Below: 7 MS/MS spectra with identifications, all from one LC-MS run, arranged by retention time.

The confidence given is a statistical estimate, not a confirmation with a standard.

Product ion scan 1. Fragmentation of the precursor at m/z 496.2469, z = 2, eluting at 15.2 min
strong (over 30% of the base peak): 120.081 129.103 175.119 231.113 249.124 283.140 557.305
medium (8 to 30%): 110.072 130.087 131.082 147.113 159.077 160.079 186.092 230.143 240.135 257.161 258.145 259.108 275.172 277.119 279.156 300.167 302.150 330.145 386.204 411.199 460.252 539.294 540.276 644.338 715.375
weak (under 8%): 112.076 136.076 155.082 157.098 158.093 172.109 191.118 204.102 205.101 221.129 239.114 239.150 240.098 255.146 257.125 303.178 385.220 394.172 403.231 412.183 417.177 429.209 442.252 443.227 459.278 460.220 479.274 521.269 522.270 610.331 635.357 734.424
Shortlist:
- EFASPGQQK (0.99)
Mods: none
Molecular formula: C43H66N12O15
Intensity explained: 65%
Measured neutral mass: 990.479 Da
Annotation: 147.113 -> y1; 275.172 -> y2; 403.231 -> y3; 460.252 -> y4; 557.305 -> y5; 279.156 -> y5 2+; 644.338 -> y6; 715.375 -> y7; 277.119 -> b2; 129.103 -> y1-H2O; 130.087 -> y1-NH3; 257.161 -> y2-H2O; 258.145 -> y2-NH3; 385.220 -> y3-H2O; 386.204 -> y3-NH3; 443.227 -> y4-NH3; 540.276 -> y5-NH3; 259.108 -> b2-H2O; 330.145 -> b3-H2O; 417.177 -> b4-H2O; 249.124 -> a2; 131.082 -> internal-AS-CO; 155.082 -> internal-PG; 159.077 -> internal-AS; 257.125 -> internal-QQ; 283.140 -> internal-PGQ; 411.199 -> internal-PGQQ; 120.081 -> imm. F

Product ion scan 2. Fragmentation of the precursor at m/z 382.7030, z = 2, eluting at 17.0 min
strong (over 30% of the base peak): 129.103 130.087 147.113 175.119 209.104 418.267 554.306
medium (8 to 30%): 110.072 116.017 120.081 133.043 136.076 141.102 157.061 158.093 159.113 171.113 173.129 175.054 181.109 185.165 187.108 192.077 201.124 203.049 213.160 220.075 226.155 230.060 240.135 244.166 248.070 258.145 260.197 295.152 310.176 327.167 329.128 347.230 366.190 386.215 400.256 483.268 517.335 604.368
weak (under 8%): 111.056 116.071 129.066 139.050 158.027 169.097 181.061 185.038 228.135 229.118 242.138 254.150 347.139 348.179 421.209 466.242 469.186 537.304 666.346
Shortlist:
- C[Carbamidomethyl]SVASIK (0.99)
Mods: carbamidomethylation on C1
Molecular formula: C31H57N9O11S
Intensity explained: 41%
Measured neutral mass: 763.391 Da
Annotation: 147.113 -> y1; 260.197 -> y2; 347.230 -> y3; 418.267 -> y4; 517.335 -> y5; 604.368 -> y6; 248.070 -> b2; 347.139 -> b3; 129.103 -> y1-H2O; 130.087 -> y1-NH3; 400.256 -> y4-H2O; 201.124 -> y4-NH3 2+; 230.060 -> b2-H2O; 329.128 -> b3-H2O; 133.043 -> a1; 220.075 -> a2; 240.135 -> internal-SVA-H2O; 258.145 -> internal-SVA

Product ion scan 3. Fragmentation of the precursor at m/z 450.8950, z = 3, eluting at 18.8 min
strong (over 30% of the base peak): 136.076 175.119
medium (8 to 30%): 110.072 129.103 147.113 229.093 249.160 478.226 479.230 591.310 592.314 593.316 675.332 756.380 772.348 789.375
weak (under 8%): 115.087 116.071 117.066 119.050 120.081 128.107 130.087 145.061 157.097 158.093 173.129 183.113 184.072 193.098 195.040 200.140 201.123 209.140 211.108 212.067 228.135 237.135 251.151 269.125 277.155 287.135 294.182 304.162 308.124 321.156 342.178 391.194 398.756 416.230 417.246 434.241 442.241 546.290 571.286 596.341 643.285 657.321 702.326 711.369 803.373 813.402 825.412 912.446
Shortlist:
- NNLPSNDSSKFK (0.90)
Mods: none
Molecular formula: C57H91N17O21
Intensity explained: 16%
Measured neutral mass: 1349.663 Da
Annotation: 147.113 -> y1; 294.182 -> y2; 596.341 -> y5; 711.369 -> y6; 825.412 -> y7; 912.446 -> y8; 229.093 -> b2; 342.178 -> b3; 129.103 -> y1-H2O; 130.087 -> y1-NH3; 277.155 -> y2-NH3; 212.067 -> b2-NH3; 120.081 -> imm. F

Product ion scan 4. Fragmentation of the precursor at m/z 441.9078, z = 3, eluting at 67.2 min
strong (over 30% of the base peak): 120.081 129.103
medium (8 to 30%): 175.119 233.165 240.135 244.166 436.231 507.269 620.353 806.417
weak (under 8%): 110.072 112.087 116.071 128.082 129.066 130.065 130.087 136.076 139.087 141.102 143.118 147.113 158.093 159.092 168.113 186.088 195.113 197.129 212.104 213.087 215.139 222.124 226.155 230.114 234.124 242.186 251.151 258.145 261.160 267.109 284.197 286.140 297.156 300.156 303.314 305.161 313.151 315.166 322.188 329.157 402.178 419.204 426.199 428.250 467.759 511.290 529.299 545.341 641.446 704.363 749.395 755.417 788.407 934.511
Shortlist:
- FLEKGELANFR (0.99)
Mods: none
Molecular formula: C61H94N16O17
Intensity explained: 60%
Measured neutral mass: 1322.702 Da
Annotation: 175.119 -> y1; 322.188 -> y2; 436.231 -> y3; 507.269 -> y4; 620.353 -> y5; 749.395 -> y6; 806.417 -> y7; 934.511 -> y8; 467.759 -> y8 2+; 261.160 -> b2; 704.363 -> b6; 158.093 -> y1-NH3; 305.161 -> y2-NH3; 419.204 -> y3-NH3; 788.407 -> y7-H2O; 233.165 -> a2; 186.088 -> internal-AN; 240.135 -> internal-EK-H2O; 258.145 -> internal-EK; 297.156 -> internal-EKG-H2O; 300.156 -> internal-GEL; 315.166 -> internal-EKG; 428.250 -> internal-LEKG; 112.087 -> imm. R-NH3; 120.081 -> imm. F

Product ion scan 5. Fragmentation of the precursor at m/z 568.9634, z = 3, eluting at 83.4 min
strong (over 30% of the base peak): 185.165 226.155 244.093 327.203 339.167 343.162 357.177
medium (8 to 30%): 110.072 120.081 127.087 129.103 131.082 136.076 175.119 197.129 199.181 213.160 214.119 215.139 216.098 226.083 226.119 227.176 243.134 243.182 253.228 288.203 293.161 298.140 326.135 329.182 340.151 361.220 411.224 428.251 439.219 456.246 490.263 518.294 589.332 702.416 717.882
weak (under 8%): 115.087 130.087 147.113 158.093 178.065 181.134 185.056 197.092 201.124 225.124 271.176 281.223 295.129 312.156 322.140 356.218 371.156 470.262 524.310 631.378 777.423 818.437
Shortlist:
- SAEIRDAETTLTELR (0.90)
Mods: none
Molecular formula: C70H121N21O28
Intensity explained: 7%
Measured neutral mass: 1703.868 Da
Annotation: 175.119 -> y1; 288.203 -> y2; 518.294 -> y4; 631.378 -> y5; 158.093 -> y1-NH3; 271.176 -> y2-NH3; 131.082 -> a2

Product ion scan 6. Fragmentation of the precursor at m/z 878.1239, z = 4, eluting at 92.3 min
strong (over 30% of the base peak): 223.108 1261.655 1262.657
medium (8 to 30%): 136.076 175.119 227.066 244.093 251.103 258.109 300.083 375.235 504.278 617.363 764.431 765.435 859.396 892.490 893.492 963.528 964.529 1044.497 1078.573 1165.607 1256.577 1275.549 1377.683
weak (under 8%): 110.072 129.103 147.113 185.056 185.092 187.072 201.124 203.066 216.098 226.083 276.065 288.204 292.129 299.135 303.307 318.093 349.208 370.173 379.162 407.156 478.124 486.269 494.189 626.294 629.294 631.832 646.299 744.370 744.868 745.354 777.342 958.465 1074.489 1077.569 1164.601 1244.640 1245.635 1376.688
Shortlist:
- IEHTYTGGVDSDLGEAMSDC[Carbamidomethyl]DPDGPLMC[Carbamidomethyl]HTTK (0.90)
Mods: carbamidomethylation on C20 and carbamidomethylation on C28
Molecular formula: C143H221N39O56S4
Intensity explained: 17%
Measured neutral mass: 3508.466 Da
Annotation: 147.113 -> y1; 349.208 -> y3; 486.269 -> y4; 646.299 -> y5; 777.342 -> y6; 1044.497 -> y9; 1256.577 -> y11; 745.354 -> b6; 859.396 -> b8; 958.465 -> b9; 1275.549 -> b12; 129.103 -> y1-H2O; 626.294 -> b5-H2O; 110.072 -> imm. H; 136.076 -> imm. Y
Looks chimeric with: SYQDPSNAQFLESIR [z=2] - 175.119 -> y1; 251.103 -> b2; 288.204 -> y2; 375.235 -> y3; 379.162 -> b3; 494.189 -> b4; 504.278 -> y4; 617.363 -> y5; 764.431 -> y6; 892.490 -> y7; 963.528 -> y8; 1077.569 -> y9; 1164.601 -> y10; 1261.655 -> y11; 1376.688 -> y12

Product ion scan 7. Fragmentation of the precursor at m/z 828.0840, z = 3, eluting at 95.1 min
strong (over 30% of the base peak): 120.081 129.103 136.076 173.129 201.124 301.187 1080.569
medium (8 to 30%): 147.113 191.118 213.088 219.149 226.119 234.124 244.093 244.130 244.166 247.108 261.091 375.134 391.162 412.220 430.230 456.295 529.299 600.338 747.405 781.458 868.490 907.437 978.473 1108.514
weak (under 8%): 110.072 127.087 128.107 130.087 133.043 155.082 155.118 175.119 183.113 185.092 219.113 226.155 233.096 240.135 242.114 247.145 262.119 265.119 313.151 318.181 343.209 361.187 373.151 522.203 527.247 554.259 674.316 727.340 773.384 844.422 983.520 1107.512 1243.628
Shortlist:
- [Acetyl]-AAGPQSSGAAVSAAAYPDSPVELPAR (0.90)
Mods: acetylation on the N-terminus
Molecular formula: C107H168N30O38
Intensity explained: 19%
Measured neutral mass: 2481.230 Da
Annotation: 175.119 -> y1; 343.209 -> y3; 456.295 -> y4; 781.458 -> y7; 868.490 -> y8; 983.520 -> y9; 1080.569 -> y10; 1243.628 -> y11; 185.092 -> b2; 242.114 -> b3; 554.259 -> b6; 136.076 -> imm. Y

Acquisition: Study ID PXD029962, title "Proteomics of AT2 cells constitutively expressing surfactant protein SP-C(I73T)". The sample was prepared from Mus musculus. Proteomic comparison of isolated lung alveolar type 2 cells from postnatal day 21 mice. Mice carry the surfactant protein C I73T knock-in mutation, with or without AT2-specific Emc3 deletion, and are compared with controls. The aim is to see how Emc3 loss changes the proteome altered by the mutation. Conditions of this sample: strain: C57BL/6J; material: isolated lung alveolar type 2 cells; genotype: Sftpc I73T knock-in with Emc3 deletion in AT2 cells (I73T/CreERT;Emc3 flox/flox). The proteins had been digested by trypsin. Run on Q Exactive HF, fragmented with HCD.